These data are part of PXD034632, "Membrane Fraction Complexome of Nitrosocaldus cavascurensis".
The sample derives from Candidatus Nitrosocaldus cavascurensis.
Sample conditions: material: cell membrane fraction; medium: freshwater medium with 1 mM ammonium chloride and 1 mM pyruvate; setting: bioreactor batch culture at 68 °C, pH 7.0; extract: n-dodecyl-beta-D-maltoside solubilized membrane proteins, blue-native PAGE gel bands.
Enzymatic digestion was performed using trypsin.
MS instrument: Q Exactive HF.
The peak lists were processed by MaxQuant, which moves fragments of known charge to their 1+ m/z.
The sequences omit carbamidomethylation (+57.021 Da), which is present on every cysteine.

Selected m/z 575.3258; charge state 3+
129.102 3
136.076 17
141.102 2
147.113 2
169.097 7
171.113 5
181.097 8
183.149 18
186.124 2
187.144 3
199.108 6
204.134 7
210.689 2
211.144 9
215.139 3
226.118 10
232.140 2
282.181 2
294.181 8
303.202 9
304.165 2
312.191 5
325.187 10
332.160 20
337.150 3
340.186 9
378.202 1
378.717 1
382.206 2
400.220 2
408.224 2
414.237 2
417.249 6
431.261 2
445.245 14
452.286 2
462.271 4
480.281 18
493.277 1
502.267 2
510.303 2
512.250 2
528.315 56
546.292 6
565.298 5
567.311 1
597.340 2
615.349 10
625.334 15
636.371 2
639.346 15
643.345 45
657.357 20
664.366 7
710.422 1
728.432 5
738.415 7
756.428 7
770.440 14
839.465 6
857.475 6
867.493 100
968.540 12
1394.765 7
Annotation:
- 129.102: y1-H2O
- 136.076: Imm-Y
- 141.102: internal PA-CO
- 147.113: y1
- 169.097: internal PA
- 171.113: a2
- 181.097: b2-H2O
- 183.149: internal LP-CO
- 186.124: y2-H2O
- 187.144: internal TL-CO
- 199.108: b2
- 204.134: y2
- 211.144: internal LP
- 215.139: internal TL
- 226.118: internal PQ
- 282.181: internal LPA
- 294.181: b3-H2O
- 303.202: y3
- 312.191: b3
- 325.187: internal PQV
- 332.160: internal PAY
- 340.186: internal PIE
- 378.202: internal YLT
- 382.206: internal PQVG
- 414.237: y4-NH3
- 431.261: y4
- 445.245: internal LPAY
- 452.286: a5
- 462.271: b5-H2O
- 480.281: b5
- 528.315: y5
- 546.292: internal PAYLT
- 565.298: internal PIEPQ
- 615.349: a6
- 625.334: b6-H2O
- 639.346: y6-H2O
- 643.345: b6
- 657.357: y6
- 664.366: internal PIEPQV
- 728.432: a7
- 738.415: b7-H2O
- 756.428: b7
- 770.440: y7
- 839.465: b8-H2O
- 857.475: b8
- 867.493: y8
- 968.540: y9
- 1394.765: y13-H2O
Leading candidate: PTLPAYLTPIEPQVGK - almost certain
Precursor error: -0.0 ppm
Share of listed intensity explained: 94%
Protein: Ammonia monooxygenase subunit A (amoA, A0A2I7UGI1)
Taxon: Candidatus Nitrosocaldus